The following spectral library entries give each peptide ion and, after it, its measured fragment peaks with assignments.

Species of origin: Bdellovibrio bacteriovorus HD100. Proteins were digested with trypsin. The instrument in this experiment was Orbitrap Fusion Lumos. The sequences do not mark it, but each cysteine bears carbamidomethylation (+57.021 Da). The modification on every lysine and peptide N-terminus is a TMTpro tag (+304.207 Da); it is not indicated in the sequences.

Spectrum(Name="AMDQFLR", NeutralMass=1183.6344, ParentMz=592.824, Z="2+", mzs=[175.119,226.813,226.829,230.170,244.092,263.151,271.175,288.203,304.186,305.214,311.663,343.160,355.070,375.133,376.251,418.244,435.271,451.265,452.285,475.263,475.765,477.257,507.291,523.320,545.320,563.329,590.339,607.366,622.318,624.366,639.344,662.837,678.357,693.387,705.366,722.382,736.367,750.376,776.409,793.410,799.392,799.894,807.906,809.397,810.917,820.411,826.424,869.444,897.444,932.495,937.449,950.529,952.464,955.476,1010.497,1011.492,1023.500,1025.504,1026.512,1027.516,1028.519,1029.518,1168.571,1193.597], intensities=[0.63,0.13,0.17,0.07,0.05,0.06,0.10,0.05,0.20,0.10,0.04,0.06,0.06,0.05,0.13,0.06,0.05,0.05,0.15,0.23,0.27,0.08,0.10,0.15,0.09,1.00,0.08,0.11,0.46,0.06,0.04,0.05,0.05,0.04,0.06,0.06,0.04,0.40,0.04,0.05,0.04,0.06,0.19,0.09,0.15,0.08,0.22,0.09,0.22,0.07,0.05,0.04,0.04,0.13,0.13,0.18,0.47,0.53,0.69,0.71,0.88,0.89,0.05,0.04], ann=["y1","","","","","","y2-NH3","y2","","cleaved tag","","","","int(MDQ)","b1","y3-NH3","y3","","","","","","b2","","y4-H2O","y4","","","b3","","","","y5","","","a4","","b4","","","","","","y6","","","","a5","b5","","","","","","","","","","","","","","",""])
Assignment confidence: 0.99

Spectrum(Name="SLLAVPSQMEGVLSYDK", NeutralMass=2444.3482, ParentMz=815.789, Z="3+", mzs=[202.119,226.821,230.170,260.107,261.089,295.140,305.214,313.150,318.111,345.229,388.287,389.149,389.185,392.246,394.763,416.197,428.161,443.291,444.190,451.319,477.336,487.319,505.330,545.236,555.223,566.346,573.232,590.418,595.217,612.244,613.227,616.355,618.413,630.254,689.451,701.326,729.322,729.410,760.524,787.517,788.518,798.431,911.516,929.524,972.601,1028.594,1082.652,1085.615,1100.660,1214.656,1231.702,1345.690], intensities=[0.03,0.09,0.02,0.01,0.02,0.11,0.03,0.16,0.04,0.03,0.02,0.01,0.01,0.04,0.03,0.01,0.01,0.01,0.04,0.19,0.01,0.01,0.07,0.02,0.02,0.23,0.10,0.01,0.01,0.03,0.03,0.04,0.19,0.11,0.55,0.04,0.05,0.19,0.05,0.03,1.00,0.02,0.01,0.19,0.03,0.01,0.01,0.04,0.04,0.02,0.01,0.01], ann=["","","","int(QM)","int(ME)","int(PSQ-H2O)","cleaved tag","int(PSQ)","int(MEG)","","","int(QME)","","b1","","","","","int(PSQM)","y1","a2","b2-H2O","b2","","","y2","int(PSQME)","a3","","","","","b3","int(PSQMEG)","b4","","","y3","a5","","b5","y4-H2O","y5-H2O","y5","b7","y6","b8-H2O","y7","b8","y8","b9","y9"])
Assignment confidence: 0.99

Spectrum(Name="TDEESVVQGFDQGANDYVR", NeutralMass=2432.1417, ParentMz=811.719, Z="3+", mzs=[226.810,226.825,230.171,305.214,323.224,342.009,342.784,406.263,424.701,434.256,436.250,437.251,451.320,474.235,477.081,518.834,521.290,522.356,547.341,599.390,646.409,650.332,658.347,666.323,737.356,745.407,750.467,777.155,779.372,794.378,803.437,848.393,866.404,905.403,922.438,937.482,947.468,965.473,1007.069,1037.465,1064.544,1137.126,1138.609,1184.531,1192.607,1241.553,1352.590,1369.619,2047.412,2177.532,2222.418,2340.251], intensities=[0.15,1.00,0.10,0.15,0.12,0.09,0.09,0.13,0.19,0.15,0.09,0.26,0.33,0.12,0.10,0.10,0.15,0.09,0.17,0.11,0.25,0.36,0.09,0.17,0.13,0.15,0.12,0.13,0.45,0.56,0.14,0.86,0.98,0.15,0.33,0.19,0.26,0.72,0.13,0.47,0.36,0.29,0.13,0.14,0.10,0.67,0.25,0.17,0.12,0.12,0.11,0.12], ann=["","","","cleaved tag","","","","b1","","","","y3","","","","","b2","","","","","b3","","y5","y6","","","","b4","y7","","b5-H2O","b5","y8-NH3","y8","a6","b6-H2O","b6","","y9","b7","","","y10","b8","y11","y12-NH3","y12","","","",""])
Assignment confidence: 0.99

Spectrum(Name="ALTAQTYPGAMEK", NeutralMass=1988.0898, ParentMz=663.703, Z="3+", mzs=[136.076,212.103,226.118,226.822,230.170,281.161,283.140,286.690,305.214,315.200,322.209,331.214,343.711,348.256,350.222,357.159,376.251,388.288,418.298,424.289,436.761,442.316,445.766,451.320,452.283,468.760,489.336,546.355,548.374,550.293,550.348,562.350,572.374,580.363,590.383,614.380,643.408,647.408,661.420,678.448,704.426,711.403,722.421,782.440,786.936,787.446,789.475,823.500,836.975,839.458,846.500,851.494,872.515,890.527,915.524,917.028,935.514,936.513,979.549,1035.583,1053.593,1165.687,1168.702,1169.700], intensities=[0.60,0.18,0.31,0.72,0.19,0.06,0.10,0.12,0.38,0.12,0.28,0.12,0.09,0.08,0.07,0.12,0.26,0.13,0.24,0.11,0.49,0.11,0.16,1.00,0.20,0.65,0.49,0.20,0.07,0.07,0.09,0.08,0.21,0.57,0.74,0.09,0.14,0.10,0.76,0.11,0.48,0.41,0.13,0.16,0.07,0.10,0.47,0.07,0.07,0.42,0.06,0.20,0.64,0.43,0.08,0.09,0.06,0.96,0.10,0.09,0.14,0.11,0.10,0.12], ann=["immonium Y","","int(PGA)","","","","","","cleaved tag","","","","","a1","","int(PGAM)","b1","","","","","","","y1","","y6(2+)","b2","","","y7(2+)","","y2-H2O","b3-H2O","y2","b3","","b4-H2O","","b4","","","y3","","y4","","","b5","","","y5","","","b6-H2O","b6","","","","y6","","b7-H2O","b7","","",""])
Assignment confidence: 0.99